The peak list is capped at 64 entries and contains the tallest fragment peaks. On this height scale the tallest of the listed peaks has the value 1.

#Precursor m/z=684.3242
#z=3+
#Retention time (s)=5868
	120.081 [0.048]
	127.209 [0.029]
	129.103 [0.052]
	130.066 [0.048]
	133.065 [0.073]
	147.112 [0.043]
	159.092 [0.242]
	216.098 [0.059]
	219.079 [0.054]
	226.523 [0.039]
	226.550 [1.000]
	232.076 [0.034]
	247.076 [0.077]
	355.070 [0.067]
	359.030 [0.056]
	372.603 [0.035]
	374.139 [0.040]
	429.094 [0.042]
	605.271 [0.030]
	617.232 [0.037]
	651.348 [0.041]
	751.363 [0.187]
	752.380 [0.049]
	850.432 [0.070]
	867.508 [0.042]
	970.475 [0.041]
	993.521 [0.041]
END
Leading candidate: AC(+57.02)AENAIGDLWVSATDVMK
Confidence: highly likely, 90%
Competing matches: none
PTMs: carbamidomethylation on C2 | Theoretical neutral mass: 2049.9500 Da | Backbone bonds with an ion: 5 of 18 | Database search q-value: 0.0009 | Precursor neutral mass: 2049.951 Da | Order taken from the database: A1-C2, A3-A6, I7-W11, S13-M18
Fragment ions: 159.092 -> immonium W | 751.363 -> y7 | 850.432 -> y8 | 129.103 -> y1-H2O | 147.112 -> y1 | 617.232 -> b6 | 232.076 -> b2

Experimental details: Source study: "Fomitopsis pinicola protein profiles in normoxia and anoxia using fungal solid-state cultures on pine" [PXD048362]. Sample organism: Fomitopsis pinicola. For digestion, trypsin was used. The mass spectrometer was Orbitrap Exploris 480.